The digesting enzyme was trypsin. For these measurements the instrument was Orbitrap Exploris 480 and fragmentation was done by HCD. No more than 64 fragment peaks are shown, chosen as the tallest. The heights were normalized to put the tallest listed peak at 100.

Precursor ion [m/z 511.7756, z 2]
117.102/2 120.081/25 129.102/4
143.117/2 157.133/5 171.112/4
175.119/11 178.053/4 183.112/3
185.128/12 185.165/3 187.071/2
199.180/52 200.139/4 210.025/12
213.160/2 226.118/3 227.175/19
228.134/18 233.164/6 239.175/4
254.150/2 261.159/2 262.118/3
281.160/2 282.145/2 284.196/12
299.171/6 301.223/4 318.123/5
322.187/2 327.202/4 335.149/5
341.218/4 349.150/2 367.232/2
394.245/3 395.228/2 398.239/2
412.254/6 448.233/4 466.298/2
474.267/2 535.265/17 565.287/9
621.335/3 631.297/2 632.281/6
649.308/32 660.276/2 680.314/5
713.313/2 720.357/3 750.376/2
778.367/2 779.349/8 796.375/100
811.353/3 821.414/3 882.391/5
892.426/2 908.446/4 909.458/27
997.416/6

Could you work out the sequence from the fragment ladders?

The neutral mass of the precursor (m/z 511.7756, 2+) is 1021.537 Da.

y ladder, read from the C-terminal end, beginning with water plus a proton (19.018):
y1 175.119: +156.101 = R
y2 335.149: +160.030 = C(+57.02)
y3 448.233: +113.084 = L/I
y4 535.265: +87.032 = S
y5 649.308: +114.043 = N
y6 796.375: +147.067 = F
y7 909.458: +113.083 = L/I
Going from the last y ion to the whole peptide (MH+): 113.09 = L/I

The matched peptide reads ILFNSLC[+57.0215]R and has a calculated mass of 1021.538 Da. Note that the steps do not separate L from I.

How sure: 99%
Peak labels: immonium F = 120.081; y1 = 175.119; a2 = 199.180; b2 = 227.175; LF-CO internal = 233.164; LF internal = 261.159; FN internal = 262.118; y2-NH3 = 318.123; y2 = 335.149; FNS internal = 349.150; y3 = 448.233; y4 = 535.265; y5-H2O = 631.297; y5-NH3 = 632.281; y5 = 649.308; y6-H2O = 778.367; y6-NH3 = 779.349; y6 = 796.375; y7-NH3 = 892.426; y7 = 909.458